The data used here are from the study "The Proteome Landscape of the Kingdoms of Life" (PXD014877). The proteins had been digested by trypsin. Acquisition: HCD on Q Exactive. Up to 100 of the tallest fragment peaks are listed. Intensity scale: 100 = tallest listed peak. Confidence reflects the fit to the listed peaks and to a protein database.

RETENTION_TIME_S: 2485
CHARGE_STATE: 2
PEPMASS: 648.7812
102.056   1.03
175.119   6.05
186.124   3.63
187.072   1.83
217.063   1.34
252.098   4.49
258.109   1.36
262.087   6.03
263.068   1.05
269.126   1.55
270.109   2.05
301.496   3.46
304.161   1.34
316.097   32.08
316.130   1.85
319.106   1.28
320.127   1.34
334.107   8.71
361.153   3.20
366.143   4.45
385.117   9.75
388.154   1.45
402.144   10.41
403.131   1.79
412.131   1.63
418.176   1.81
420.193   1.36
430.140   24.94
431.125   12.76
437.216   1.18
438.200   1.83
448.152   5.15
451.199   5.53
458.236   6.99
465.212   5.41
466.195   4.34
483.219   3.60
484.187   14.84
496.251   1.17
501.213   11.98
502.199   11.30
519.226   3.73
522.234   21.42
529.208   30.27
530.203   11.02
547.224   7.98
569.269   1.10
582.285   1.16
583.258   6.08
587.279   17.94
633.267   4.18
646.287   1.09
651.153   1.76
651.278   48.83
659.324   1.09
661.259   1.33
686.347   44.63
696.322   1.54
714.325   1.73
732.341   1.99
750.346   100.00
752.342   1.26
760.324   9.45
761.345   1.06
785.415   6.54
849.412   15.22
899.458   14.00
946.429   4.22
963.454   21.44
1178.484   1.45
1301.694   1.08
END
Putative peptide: EGM[Oxidation]NVVEAM[Oxidation]ER (confidence 99%)
PTMs: oxidation on M3 and oxidation on M9
Elemental formula: C50H85N15O21S2
Theoretical neutral mass: 1295.5486 Da
Mass error: -0.6 ppm
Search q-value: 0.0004
Annotated peaks:
| m/z | ion |
|---|---|
| 750.346 | y6 |
| 651.278 | y5 |
| 686.347 | y6-CH4SO |
| 316.097 | b3-H2O |
| 529.208 | b5-H2O |
| 430.140 | b4-H2O |
| 963.454 | y8 |
| 522.234 | y4 |
| 587.279 | y5-CH4SO |
| 849.412 | y7 |
| 899.458 | y8-CH4SO |
| 431.125 | b4-NH3 |
| 334.107 | b3 |
| 547.224 | b5 |
| 458.236 | y4-CH4SO |
| 785.415 | y7-CH4SO |
| 175.119 | y1 |
| 262.087 | int M[Oxidation]N |
| 451.199 | y3 |
| 448.152 | b4 |
| 946.429 | y8-NH3 |
| 633.267 | y5-H2O |
| 519.226 | a5 |
| 483.219 | b5-CH4SO |
| 361.153 | int M[Oxidation]NV |
| 270.109 | b3-CH4SO |
| 732.341 | y6-H2O |
| 187.072 | b2 |
| 418.176 | int GM[Oxidation]NV |
| 304.161 | y2 |
| 319.106 | int GM[Oxidation]N |
| 582.285 | b6-CH4SO |
| 646.287 | b6 |
| 102.056 | a1 |